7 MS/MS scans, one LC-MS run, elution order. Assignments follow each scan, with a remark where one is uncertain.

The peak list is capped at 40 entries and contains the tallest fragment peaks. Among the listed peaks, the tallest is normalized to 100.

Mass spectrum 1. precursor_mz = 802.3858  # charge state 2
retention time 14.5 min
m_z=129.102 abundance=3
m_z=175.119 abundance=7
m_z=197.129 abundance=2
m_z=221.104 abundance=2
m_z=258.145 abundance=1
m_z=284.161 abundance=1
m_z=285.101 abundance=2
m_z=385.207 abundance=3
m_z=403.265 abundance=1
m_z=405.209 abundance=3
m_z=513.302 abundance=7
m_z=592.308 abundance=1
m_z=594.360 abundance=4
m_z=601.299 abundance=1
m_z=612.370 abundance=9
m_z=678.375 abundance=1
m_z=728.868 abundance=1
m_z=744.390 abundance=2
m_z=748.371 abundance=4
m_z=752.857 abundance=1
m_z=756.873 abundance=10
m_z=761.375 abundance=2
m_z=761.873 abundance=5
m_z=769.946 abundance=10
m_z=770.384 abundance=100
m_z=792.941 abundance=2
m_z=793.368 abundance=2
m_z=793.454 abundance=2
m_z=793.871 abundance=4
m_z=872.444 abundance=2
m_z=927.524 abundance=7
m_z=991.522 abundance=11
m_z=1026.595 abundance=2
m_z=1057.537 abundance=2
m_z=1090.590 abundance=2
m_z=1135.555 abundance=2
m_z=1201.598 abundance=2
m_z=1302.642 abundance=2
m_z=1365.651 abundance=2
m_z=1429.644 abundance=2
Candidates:
- M[+15.9949]HTW[+3.9949]RQPIETER (low, 40%)
Assignments: {"y1": 175.119, "b2-CH4SO": 221.104, "b2": 285.101, "y3": 405.209, "y9-NH3 2+": 601.299, "y11 2+": 728.868, "y6": 744.390, "p-CH4SO 2+": 770.384, "p-NH3 2+": 793.871, "y7": 872.444, "b9-CH4SO": 1135.555, "y9-NH3": 1201.598, "y10-NH3": 1302.642, "b11-CH4SO": 1365.651, "b11": 1429.644}

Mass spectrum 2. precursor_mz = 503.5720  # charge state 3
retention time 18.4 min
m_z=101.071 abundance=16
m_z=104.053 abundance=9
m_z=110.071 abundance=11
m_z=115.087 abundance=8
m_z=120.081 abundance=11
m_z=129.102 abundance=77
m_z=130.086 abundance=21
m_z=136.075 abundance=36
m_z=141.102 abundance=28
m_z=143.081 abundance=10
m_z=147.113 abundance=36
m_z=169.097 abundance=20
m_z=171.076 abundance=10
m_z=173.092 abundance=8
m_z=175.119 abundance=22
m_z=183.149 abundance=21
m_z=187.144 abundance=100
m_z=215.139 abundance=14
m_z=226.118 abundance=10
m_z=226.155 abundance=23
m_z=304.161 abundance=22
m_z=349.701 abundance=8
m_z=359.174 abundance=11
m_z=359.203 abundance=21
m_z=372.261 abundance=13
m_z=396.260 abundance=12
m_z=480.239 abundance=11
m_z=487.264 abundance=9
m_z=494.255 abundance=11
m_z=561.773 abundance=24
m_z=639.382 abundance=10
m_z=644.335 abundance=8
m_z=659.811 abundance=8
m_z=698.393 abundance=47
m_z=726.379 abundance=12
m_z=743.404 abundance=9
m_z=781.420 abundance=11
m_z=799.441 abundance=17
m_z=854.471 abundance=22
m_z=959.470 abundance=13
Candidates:
- SMS[-18.0106]VYC[+57.0215]TPNKPSR (low, 45%)
- S[-18.0106]MSVYC[+57.0215]TPNKPSR (low, 45%)
Assignments under the best match: {"imm. M": 104.053, "imm. Y": 136.075, "y1": 175.119, "y6 2+": 349.701, "y3": 359.203, "y8 2+": 480.239, "y9 2+": 561.773, "y6": 698.393, "y7": 799.441, "y8": 959.470}

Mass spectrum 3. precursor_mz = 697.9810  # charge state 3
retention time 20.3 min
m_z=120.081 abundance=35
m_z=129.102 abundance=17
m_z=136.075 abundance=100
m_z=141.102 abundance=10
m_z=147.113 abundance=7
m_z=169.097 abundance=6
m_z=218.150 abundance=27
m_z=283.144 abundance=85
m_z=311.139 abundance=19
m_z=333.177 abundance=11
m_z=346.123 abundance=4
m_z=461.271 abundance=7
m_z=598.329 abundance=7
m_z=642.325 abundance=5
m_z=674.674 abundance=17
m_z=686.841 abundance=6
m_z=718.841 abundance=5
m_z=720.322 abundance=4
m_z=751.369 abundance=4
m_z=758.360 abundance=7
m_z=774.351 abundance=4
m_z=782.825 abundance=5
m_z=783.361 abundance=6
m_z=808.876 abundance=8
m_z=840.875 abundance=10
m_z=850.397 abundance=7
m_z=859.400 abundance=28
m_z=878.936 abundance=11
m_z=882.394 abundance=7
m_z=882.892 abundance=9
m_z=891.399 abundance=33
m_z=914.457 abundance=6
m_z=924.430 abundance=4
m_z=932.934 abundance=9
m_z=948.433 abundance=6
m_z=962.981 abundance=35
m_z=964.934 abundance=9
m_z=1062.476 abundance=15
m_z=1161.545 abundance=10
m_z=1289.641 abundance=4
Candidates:
- YFTDEM[+15.9949]KVNW[+3.9949]C[+57.0215]HKDAK (high, 90%)
Assignments: {"imm. F": 120.081, "y1-H2O": 129.102, "imm. Y": 136.075, "y1": 147.113, "y2": 218.150, "a2": 283.144, "b2": 311.139, "y3": 333.177, "int. TDE": 346.123, "y4": 461.271, "y5": 598.329, "y11-CH4SO 2+": 686.841, "y11 2+": 718.841, "y6": 758.360, "y12-H2O 2+": 774.351, "y12 2+": 783.361, "y13-CH4SO 2+": 808.876, "y13 2+": 840.875, "y14-CH4SO 2+": 859.400, "y14-H2O 2+": 882.394, "y14-NH3 2+": 882.892, "y14 2+": 891.399, "y15-CH4SO 2+": 932.934, "y7": 948.433, "y15 2+": 964.934, "y8": 1062.476, "y9": 1161.545, "y10": 1289.641}

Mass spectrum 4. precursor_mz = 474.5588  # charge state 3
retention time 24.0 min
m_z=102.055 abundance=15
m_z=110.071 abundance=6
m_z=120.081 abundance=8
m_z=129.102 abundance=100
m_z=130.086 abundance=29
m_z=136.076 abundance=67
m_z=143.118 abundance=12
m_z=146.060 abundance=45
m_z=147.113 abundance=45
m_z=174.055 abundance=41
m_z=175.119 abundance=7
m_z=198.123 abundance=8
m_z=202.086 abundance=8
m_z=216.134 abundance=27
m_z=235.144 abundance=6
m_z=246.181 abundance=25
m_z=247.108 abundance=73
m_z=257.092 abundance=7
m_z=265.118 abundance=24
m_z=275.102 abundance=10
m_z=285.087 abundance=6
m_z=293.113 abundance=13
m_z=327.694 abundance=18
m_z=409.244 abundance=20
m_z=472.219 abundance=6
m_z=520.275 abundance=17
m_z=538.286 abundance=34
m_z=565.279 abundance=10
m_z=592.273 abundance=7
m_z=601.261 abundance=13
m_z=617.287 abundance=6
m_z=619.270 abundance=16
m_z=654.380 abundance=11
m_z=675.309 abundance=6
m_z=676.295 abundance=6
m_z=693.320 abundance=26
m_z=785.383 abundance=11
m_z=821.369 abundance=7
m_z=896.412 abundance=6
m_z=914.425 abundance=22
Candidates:
- EYSKEGW[+3.9949]EYVK (high, 90%)
Assignments: {"a1": 102.055, "y1-H2O": 129.102, "y1-NH3": 130.086, "imm. Y": 136.076, "y1": 147.113, "int. SK-H2O": 198.123, "int. SK": 216.134, "y2": 246.181, "a2": 265.118, "b2-H2O": 275.102, "b2": 293.113, "y3": 409.244, "y4-H2O": 520.275, "y4": 538.286, "y9 2+": 565.279, "b5-H2O": 619.270, "b6-H2O": 676.295, "y6": 785.383, "y7-H2O": 896.412, "y7": 914.425}

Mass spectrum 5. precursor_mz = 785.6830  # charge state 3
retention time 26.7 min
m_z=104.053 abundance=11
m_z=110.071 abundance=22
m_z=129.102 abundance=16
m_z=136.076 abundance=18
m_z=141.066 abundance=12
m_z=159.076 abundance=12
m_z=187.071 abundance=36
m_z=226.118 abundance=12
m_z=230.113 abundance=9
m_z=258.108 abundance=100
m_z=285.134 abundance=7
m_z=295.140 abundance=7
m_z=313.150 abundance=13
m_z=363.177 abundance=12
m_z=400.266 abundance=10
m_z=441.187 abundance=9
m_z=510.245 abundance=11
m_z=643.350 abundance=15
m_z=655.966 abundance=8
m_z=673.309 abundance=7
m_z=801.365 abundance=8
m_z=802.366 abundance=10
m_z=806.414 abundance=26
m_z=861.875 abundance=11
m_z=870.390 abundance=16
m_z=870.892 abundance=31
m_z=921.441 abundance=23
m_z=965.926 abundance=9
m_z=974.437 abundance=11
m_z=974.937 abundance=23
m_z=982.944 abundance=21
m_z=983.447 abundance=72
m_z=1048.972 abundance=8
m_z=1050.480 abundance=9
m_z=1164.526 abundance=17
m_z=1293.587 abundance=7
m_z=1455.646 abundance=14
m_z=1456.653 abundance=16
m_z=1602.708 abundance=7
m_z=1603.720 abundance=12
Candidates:
- ADAMPQHFYQNEDYNERPK with an M+2 precursor (very high, 98%)
Assignments: {"imm. M": 104.053, "imm. H": 110.071, "y1-H2O": 129.102, "imm. Y": 136.076, "a2": 159.076, "b2": 187.071, "int. PQ": 226.118, "a3": 230.113, "b3": 258.108, "int. HF": 285.134, "int. PQH": 363.177, "y3": 400.266, "b8-NH3 2+": 441.187, "int. PQHF": 510.245, "y5": 643.350, "int. PQHFY": 673.309, "int. PQHFYQ": 801.365, "int. PQHFYQ iso1": 802.366, "y6": 806.414, "y13-NH3 2+": 861.875, "y13 2+": 870.390, "y13 2+ iso1": 870.892, "y7": 921.441, "y15-NH3 2+": 974.437, "y15-NH3 2+ iso1": 974.937, "y15 2+": 982.944, "y15 2+ iso1": 983.447, "y8": 1050.480, "y9": 1164.526, "y11": 1455.646, "y11 iso1": 1456.653, "y12": 1602.708, "y12 iso1": 1603.720}

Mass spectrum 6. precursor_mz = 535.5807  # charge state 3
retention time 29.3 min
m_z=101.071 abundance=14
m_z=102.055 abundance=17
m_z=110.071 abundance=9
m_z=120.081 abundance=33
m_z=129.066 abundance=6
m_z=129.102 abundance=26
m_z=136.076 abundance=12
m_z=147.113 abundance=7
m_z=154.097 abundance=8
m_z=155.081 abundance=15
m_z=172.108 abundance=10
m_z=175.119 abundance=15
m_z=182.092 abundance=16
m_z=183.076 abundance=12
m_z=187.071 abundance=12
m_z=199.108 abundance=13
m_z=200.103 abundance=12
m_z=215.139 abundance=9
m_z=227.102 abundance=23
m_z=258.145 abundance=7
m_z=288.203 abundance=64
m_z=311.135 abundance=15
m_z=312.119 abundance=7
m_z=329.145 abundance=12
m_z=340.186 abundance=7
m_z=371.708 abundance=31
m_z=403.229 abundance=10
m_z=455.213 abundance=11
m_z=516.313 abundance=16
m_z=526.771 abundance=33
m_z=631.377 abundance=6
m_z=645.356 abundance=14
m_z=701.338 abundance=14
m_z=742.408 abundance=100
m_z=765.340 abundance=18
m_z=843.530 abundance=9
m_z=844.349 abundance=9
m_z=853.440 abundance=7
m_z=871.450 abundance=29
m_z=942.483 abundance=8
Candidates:
- KDM[+15.9949]ASN[+0.9840]YKELGFQG (very low, 25%)
- KDM[+15.9949]ASNYKELGFQ[+0.9840]G (very low, 25%)
Assignments under the best match: {"imm. Q": 101.071, "imm. E": 102.055, "imm. F": 120.081, "imm. Y": 136.076, "y2-NH3": 187.071, "b2-NH3": 227.102, "b13 2+": 765.340}

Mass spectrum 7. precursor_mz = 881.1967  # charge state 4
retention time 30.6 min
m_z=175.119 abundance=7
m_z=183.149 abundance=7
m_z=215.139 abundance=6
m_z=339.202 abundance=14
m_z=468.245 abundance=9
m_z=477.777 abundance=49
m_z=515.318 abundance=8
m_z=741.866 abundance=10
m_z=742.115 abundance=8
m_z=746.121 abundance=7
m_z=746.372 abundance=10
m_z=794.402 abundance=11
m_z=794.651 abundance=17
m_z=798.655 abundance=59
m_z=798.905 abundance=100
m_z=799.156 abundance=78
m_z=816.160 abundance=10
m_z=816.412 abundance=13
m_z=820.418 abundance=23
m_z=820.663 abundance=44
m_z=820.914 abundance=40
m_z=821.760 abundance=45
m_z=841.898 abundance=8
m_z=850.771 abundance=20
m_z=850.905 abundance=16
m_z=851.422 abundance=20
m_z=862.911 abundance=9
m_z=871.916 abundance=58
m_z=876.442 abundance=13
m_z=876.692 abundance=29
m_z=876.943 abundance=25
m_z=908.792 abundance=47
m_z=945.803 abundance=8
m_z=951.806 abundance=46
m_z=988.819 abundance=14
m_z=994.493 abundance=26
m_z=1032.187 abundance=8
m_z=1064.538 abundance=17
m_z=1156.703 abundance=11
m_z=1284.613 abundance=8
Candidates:
- ELSPLQESSSPGGVKAEEEQRAGAEPGTRPSLAR with an M+1 precursor (high, 85%)
Assignments: {"y1": 175.119, "a2": 215.139, "int. PLQ": 339.202, "int. PLQE": 468.245, "y9 2+": 477.777, "y31 4+": 798.655, "y31 4+ iso1": 798.905, "y31 4+ iso2": 799.156, "y32 4+": 820.418, "y32 4+ iso1": 820.663, "y32 4+ iso2": 820.914, "y24 3+": 821.760, "y25 3+": 850.771, "p-H2O 4+": 876.442, "p-NH3 4+": 876.692, "p-NH3 4+ iso1": 876.943, "y27 3+": 908.792, "y28 3+": 951.806, "y29 3+": 994.493, "y30 3+": 1032.187, "y31 3+": 1064.538}

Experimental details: The sample was obtained from Homo sapiens. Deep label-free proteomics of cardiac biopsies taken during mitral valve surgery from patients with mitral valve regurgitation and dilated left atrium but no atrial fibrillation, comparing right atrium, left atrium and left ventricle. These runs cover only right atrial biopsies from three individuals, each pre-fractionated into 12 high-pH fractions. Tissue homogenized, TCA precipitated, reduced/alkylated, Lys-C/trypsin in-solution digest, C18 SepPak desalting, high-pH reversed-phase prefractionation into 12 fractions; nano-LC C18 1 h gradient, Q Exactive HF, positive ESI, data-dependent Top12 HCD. The sample: material: right atrium biopsy; clinical group: mitral valve regurgitation; fraction: 11. Protein cleavage by trypsin. Fragment ions were generated by HCD.